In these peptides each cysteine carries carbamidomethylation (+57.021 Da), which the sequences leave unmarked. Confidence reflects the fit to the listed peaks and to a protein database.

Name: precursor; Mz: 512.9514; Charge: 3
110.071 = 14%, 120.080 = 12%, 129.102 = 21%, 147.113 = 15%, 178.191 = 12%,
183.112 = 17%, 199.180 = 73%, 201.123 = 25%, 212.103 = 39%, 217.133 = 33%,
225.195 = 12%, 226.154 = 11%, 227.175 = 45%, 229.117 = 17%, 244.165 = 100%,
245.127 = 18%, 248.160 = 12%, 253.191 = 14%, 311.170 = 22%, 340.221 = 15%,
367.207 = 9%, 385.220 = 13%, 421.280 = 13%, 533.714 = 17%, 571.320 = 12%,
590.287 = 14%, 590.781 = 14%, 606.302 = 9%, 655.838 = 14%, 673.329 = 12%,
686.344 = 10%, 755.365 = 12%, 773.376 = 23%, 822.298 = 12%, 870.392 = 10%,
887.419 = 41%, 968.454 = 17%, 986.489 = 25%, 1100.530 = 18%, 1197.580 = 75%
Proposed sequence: IILPNVNSDSVHTK (prob. 0.99)
Modifications: none | Formula: C67H113N19O22 | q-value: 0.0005 | Precursor neutral mass: 1535.832 Da | Stretches of unproven order: S10-V11
What each peak is: 110.07 H immonium, 129.10 y1-H2O, 147.11 y1, 199.18 a2, 212.10 int(PN), 227.18 b2, 248.16 y2, 311.17 int(PNV), 367.21 y3-H2O, 385.22 y3, 571.32 y5, 590.29 y11-H2O++, 590.78 y11-NH3++, 655.84 y12++, 686.34 y6, 755.37 y7-H2O, 773.38 y7, 870.39 y8-NH3, 887.42 y8, 986.49 y9, 1100.53 y10, 1197.58 y11

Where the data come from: The proteins had been digested by trypsin. Instrument = Orbitrap Fusion Lumos.